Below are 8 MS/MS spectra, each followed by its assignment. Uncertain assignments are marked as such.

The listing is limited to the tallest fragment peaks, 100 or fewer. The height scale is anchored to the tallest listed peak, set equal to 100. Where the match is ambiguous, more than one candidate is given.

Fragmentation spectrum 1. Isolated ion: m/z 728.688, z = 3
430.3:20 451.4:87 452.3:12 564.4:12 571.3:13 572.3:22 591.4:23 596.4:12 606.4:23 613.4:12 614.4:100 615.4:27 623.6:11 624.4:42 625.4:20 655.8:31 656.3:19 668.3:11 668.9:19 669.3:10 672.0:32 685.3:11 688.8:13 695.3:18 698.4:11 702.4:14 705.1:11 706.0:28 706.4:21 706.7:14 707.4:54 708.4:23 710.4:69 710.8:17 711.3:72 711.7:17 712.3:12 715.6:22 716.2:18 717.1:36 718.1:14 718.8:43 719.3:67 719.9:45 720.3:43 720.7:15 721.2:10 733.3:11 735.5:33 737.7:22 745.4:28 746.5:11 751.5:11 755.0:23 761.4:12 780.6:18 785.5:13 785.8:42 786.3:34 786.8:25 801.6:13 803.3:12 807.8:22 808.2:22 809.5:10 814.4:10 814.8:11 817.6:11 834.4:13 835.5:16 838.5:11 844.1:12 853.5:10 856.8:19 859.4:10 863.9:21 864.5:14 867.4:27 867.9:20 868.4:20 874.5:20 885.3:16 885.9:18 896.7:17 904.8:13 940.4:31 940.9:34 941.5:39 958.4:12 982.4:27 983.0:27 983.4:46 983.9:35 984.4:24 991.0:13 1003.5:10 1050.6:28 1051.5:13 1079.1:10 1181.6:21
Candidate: [+304.2054]-N[+0.9840]SVTPDMMEEMYK[+304.2054]
Reliability: fairly high
Chemical formula: C79[13C]14H150N20[15N]2O31S3 | Explained intensity: 29% | Cleavages seen: 8 of 12 | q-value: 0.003 | Order taken from the database: N1-V3, P5-M7
Interpreted peaks: 614.4 = y2 | 451.4 = y1 | 711.3 = b10-H2O²⁺ | 707.4 = b4 | 785.8 = b11²⁺ | 655.8 = b9²⁺ | 745.4 = y3 | 1050.6 = b7 | 867.4 = b12²⁺ | 615.4 = y2+i | 591.4 = b8²⁺ | 708.4 = b4+i | 606.4 = b3 | 1181.6 = b8 | 874.5 = y4 | 1051.5 = b7+i | 452.3 = y1+i | 596.4 = y2-H2O | 746.5 = y3+i | 1003.5 = y5

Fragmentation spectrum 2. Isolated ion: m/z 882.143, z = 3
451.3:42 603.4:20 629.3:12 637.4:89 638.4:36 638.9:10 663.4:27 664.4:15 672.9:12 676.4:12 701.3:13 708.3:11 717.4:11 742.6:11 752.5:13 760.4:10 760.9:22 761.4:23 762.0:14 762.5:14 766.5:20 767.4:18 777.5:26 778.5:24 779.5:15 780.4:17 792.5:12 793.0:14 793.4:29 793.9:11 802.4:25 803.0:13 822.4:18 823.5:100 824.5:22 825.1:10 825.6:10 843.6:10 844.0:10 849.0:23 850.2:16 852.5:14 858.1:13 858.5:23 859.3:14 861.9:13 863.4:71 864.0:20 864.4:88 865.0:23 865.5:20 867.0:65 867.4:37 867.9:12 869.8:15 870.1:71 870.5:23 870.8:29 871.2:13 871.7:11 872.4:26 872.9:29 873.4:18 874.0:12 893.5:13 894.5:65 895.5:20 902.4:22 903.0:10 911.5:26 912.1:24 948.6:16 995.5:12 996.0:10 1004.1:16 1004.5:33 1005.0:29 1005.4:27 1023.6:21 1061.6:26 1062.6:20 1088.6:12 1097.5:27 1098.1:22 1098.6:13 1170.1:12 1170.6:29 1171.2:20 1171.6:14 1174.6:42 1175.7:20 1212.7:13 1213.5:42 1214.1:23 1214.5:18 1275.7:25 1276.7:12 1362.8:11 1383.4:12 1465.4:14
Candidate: [+304.2054]-IN[+0.9840]TQWLLTSGTTEAN[+0.9840]AWK[+304.2054]
Reliability: low
Runners-up: [+304.2054]-INTQ[+0.9840]WLLTSGTTEAN[+0.9840]AWK[+304.2054] (low)
Interpreted peaks for the leading candidate: 823.5 = y4 | 637.4 = y2 | 867.0 = b13-H2O²⁺ | 894.5 = y5 | 451.3 = y1 | 1174.6 = b7 | 638.4 = y2+i | 1004.5 = b16²⁺ | 1097.5 = b17²⁺ | 911.5 = b14²⁺ | 1061.6 = b6 | 1275.7 = b8 | 849.0 = y13²⁺ | 760.9 = b11²⁺ | 824.5 = y4+i | 1023.6 = y6 | 1062.6 = b6+i | 1175.7 = b7+i | 895.5 = y5+i | 948.6 = b5 | 1276.7 = b8+i | 792.5 = y12²⁺ | 1362.8 = b9

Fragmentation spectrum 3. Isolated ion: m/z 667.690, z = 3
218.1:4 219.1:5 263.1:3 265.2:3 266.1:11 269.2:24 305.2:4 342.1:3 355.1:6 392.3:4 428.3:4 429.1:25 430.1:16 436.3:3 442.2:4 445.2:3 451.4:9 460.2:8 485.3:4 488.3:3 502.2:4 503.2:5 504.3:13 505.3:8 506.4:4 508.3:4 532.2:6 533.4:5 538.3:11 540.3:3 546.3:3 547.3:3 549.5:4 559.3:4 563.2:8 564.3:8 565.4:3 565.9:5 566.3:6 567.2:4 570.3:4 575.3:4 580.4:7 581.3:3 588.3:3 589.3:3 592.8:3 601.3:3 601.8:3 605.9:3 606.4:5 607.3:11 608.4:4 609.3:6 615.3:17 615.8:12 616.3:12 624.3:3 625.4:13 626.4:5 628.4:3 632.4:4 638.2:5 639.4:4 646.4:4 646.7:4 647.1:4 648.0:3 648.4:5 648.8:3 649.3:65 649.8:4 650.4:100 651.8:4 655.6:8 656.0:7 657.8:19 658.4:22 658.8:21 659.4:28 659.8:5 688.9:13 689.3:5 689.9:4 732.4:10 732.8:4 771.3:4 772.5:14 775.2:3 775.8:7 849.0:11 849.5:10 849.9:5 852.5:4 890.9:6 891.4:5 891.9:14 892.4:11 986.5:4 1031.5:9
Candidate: K[+304.2054]AYGGAYDVM[+15.9949]SSK[+304.2054]
Reliability: fairly high
Runners-up: [+304.2054]-KAYGGAYDVM[+15.9949]SSK[+304.2054] (very low)
Chemical formula: C74[13C]14H141N21[15N]2O27S | Explained intensity: 36% | Cleavages seen: 7 of 12 | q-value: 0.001 | Order taken from the database: K1-A2, Y3-A6, D8-V9
Interpreted peaks for the leading candidate: 650.4 = b3-NH3 | 649.3 = b3-H2O | 658.8 = y10-H2O²⁺ | 615.3 = b9²⁺ | 772.5 = y4 | 625.4 = y3 | 504.3 = b2 | 688.9 = b10²⁺ | 607.3 = y3-H2O | 538.3 = y2 | 732.4 = b11²⁺ | 451.4 = y1 | 626.4 = y3+i | 852.5 = b6 | 986.5 = y6

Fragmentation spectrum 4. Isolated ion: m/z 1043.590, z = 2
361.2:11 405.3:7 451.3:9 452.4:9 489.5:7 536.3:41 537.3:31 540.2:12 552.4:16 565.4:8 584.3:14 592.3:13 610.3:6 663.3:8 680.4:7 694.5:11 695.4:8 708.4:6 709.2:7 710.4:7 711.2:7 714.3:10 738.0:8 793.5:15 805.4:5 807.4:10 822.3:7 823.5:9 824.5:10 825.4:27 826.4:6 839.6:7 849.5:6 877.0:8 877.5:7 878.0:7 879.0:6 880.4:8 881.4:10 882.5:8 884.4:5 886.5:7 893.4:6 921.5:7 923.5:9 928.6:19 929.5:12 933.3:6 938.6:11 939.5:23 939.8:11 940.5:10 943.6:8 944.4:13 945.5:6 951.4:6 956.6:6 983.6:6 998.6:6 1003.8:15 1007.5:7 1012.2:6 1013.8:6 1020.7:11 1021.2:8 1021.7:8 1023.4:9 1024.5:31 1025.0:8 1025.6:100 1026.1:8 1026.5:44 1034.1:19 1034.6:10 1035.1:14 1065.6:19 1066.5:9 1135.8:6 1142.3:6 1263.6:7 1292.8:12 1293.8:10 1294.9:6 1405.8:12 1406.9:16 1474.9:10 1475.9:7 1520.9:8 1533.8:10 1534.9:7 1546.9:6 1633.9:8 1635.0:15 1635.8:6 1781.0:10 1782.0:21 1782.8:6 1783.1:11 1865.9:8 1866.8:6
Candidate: [+304.2054]-FLEQQN[+0.9840]QVLQTK[+304.2054] with an M+1 precursor
Reliability: medium
Interpreted peaks: 1034.1 = precursor-H2O²⁺ | 1065.6 = b6 | 552.4 = y2 | 1635.0 = b11 | 793.5 = y4 | 1003.8 = y6-NH3 | 1292.8 = b8 | 1405.8 = b9 | 1020.7 = y6 | 694.5 = b3 | 1533.8 = b10 | 1293.8 = b8+i | 451.3 = y1 | 1066.5 = b6+i | 565.4 = b2 | 1520.9 = y10 | 1633.9 = y11 | 1263.6 = y8 | 1534.9 = b10+i | 680.4 = y3 | 1635.8 = b11+i | 1135.8 = y7 | 805.4 = b4-NH3

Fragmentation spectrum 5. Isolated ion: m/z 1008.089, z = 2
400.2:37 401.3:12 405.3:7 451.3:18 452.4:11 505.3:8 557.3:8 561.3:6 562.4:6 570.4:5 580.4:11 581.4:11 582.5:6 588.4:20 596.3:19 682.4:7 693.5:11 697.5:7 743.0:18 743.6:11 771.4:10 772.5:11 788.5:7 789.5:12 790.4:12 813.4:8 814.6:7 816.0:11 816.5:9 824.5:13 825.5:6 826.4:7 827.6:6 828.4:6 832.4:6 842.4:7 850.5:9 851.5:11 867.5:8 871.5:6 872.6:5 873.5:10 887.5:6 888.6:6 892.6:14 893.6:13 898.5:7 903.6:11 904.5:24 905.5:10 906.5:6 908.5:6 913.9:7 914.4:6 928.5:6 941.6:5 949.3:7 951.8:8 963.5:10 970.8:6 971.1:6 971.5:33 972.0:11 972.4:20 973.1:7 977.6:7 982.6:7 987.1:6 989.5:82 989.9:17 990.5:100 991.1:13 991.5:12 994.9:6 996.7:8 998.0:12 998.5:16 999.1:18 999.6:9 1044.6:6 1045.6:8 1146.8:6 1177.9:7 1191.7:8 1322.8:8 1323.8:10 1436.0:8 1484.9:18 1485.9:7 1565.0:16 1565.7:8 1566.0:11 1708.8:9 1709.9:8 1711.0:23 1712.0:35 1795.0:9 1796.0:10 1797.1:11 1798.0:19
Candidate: LAAELNK[+304.2054]FMLEK[+304.2054]
Reliability: fairly high
Chemical formula: C78[13C]14H155N21[15N]2O24S | Explained intensity: 14% | Cleavages seen: 7 of 11 | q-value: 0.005 | Order taken from the database: A2-E4, L5-K7
Interpreted peaks: 971.5 = y5 | 451.3 = y1 | 999.1 = precursor-H2O²⁺ | 1565.0 = b11 | 824.5 = y4 | 580.4 = y2 | 693.5 = y3 | 816.0 = y8²⁺ | 951.8 = y11²⁺ | 1436.0 = b10 | 1191.7 = b8 | 1322.8 = b9 | 1044.6 = b7 | 825.5 = y4+i

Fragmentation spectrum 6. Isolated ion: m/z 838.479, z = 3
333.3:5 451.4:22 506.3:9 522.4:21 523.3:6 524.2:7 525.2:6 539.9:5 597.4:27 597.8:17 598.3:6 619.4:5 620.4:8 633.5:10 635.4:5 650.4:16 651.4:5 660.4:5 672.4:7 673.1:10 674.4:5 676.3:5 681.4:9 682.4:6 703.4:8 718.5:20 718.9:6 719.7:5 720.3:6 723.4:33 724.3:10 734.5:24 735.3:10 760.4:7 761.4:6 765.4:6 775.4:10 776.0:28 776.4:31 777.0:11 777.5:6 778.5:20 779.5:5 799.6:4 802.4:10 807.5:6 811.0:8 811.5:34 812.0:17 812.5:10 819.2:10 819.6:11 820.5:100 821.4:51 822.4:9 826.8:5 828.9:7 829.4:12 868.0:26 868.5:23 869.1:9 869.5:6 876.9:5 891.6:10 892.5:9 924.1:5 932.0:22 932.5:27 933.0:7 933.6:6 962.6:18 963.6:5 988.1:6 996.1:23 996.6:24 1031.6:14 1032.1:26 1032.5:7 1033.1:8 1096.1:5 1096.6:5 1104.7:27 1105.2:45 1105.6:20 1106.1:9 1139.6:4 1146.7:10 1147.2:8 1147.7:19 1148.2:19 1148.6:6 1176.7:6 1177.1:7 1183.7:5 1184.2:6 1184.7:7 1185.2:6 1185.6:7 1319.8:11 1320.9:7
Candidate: [+304.2054]-NK[+304.2054]LNDLEDALQQAK[+304.2054] with an M+1 precursor
Reliability: very low
Runners-up: [+304.2054]-N[+0.9840]K[+304.2054]LNDLEDALQQAK[+304.2054] (very low); [+304.2054]-NK[+304.2054]LN[+0.9840]DLEDALQQAK[+304.2054] (very low)
Interpreted peaks for the leading candidate: 811.5 = b9²⁺ | 776.4 = b8²⁺ | 597.4 = b5²⁺ | 868.0 = b10²⁺ | 1032.1 = b13²⁺ | 996.1 = b12²⁺ | 451.4 = y1 | 932.0 = b11²⁺ | 522.4 = y2 | 778.5 = y4 | 962.6 = y6 | 650.4 = y3 | 1319.8 = y9 | 891.6 = y5 | 633.5 = y3-NH3 | 1320.9 = y9+i | 523.3 = y2+i | 1176.7 = b5-NH3 | 963.6 = y6+i | 660.4 = y9²⁺ | 651.4 = y3+i | 779.5 = y4+i

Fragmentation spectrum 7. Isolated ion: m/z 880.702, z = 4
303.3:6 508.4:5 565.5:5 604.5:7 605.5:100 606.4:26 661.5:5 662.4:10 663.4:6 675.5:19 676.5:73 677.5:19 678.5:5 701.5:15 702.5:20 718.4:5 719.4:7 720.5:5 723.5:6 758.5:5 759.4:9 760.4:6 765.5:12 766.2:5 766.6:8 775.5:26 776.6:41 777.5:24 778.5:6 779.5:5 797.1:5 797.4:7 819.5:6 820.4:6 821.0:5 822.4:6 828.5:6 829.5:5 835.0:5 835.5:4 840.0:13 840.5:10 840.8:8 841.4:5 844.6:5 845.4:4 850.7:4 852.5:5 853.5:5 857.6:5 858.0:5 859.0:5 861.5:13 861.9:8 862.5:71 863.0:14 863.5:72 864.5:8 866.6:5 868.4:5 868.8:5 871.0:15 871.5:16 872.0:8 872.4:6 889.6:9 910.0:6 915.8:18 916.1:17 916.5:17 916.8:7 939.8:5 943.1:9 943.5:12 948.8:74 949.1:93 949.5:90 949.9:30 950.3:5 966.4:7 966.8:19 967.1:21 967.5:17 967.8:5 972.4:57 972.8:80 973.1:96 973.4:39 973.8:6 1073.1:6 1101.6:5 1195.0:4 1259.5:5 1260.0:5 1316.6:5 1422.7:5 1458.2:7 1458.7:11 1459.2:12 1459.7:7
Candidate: NHK[+304.2054]EEM[+15.9949]SQLTGQNSGDVNVEINVAPGK[+304.2054]
Reliability: fairly high
Chemical formula: C133[13C]14H243N43[15N]2O52S | Explained intensity: 30% | Cleavages seen: 7 of 26 | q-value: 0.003 | Order taken from the database: N1-G11, Q12-E20, G26-K27
Interpreted peaks: 605.5 = y3 | 973.1 = y16²⁺ | 949.1 = b23³⁺ | 676.5 = y4 | 606.4 = y3+i | 775.5 = y5 | 677.5 = y4+i | 916.1 = b22³⁺ | 871.5 = y6-H2O | 1458.7 = b24²⁺ | 840.5 = b20³⁺ | 889.6 = y6 | 508.4 = y2

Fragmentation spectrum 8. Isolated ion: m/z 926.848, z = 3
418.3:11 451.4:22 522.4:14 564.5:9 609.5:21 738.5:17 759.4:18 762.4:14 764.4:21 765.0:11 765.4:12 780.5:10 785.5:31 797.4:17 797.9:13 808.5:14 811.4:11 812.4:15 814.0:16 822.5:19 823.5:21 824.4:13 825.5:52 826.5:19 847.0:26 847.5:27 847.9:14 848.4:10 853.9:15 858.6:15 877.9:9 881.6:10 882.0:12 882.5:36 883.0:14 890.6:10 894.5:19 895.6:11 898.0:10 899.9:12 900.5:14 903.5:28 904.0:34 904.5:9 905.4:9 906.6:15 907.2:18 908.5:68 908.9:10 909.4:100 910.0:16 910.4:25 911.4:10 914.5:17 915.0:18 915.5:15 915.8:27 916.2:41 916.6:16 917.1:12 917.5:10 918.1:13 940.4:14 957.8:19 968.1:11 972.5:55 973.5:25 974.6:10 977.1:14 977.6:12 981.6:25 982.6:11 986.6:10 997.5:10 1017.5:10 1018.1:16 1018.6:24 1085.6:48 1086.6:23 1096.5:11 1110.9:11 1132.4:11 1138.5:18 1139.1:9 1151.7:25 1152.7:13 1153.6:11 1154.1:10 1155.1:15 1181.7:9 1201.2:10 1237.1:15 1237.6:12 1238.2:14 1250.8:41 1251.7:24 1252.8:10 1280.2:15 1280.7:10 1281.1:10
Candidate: [+304.2054]-IFGYPVGIVGNN[+0.9840]GVLFSESAK[+304.2054] with an M+1 precursor
Reliability: medium
Runners-up: [+304.2054]-IFGYPVGIVGN[+0.9840]NGVLFSESAK[+304.2054] with an M+1 precursor (very low); [+304.2054]-IFGYPVGIVGN[+0.9840]N[+0.9840]GVLFSESAK[+304.2054] (very low)
Interpreted peaks for the leading candidate: 972.5 = y6 | 825.5 = y5 | 1085.6 = y7 | 1250.8 = b9 | 882.5 = b5 | 785.5 = b4 | 903.5 = b15²⁺ | 847.0 = b14²⁺ | 973.5 = y6+i | 981.6 = b6 | 1151.7 = b8 | 1251.7 = b9+i | 1086.6 = y7+i | 451.4 = y1 | 764.4 = y12²⁺ | 609.5 = y3 | 826.5 = y5+i | 738.5 = y4 | 797.4 = b13²⁺ | 814.0 = y13²⁺ | 522.4 = y2 | 977.1 = b16²⁺ | 1152.7 = b8+i | 418.3 = b1 | 982.6 = b6+i

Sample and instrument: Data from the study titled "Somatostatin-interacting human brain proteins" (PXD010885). Source species: Homo sapiens. For digestion, trypsin was used. Instrument used: Orbitrap Fusion ETD. Fragmentation used: CID. Expect fragment mass errors of up to 0.5 m/z.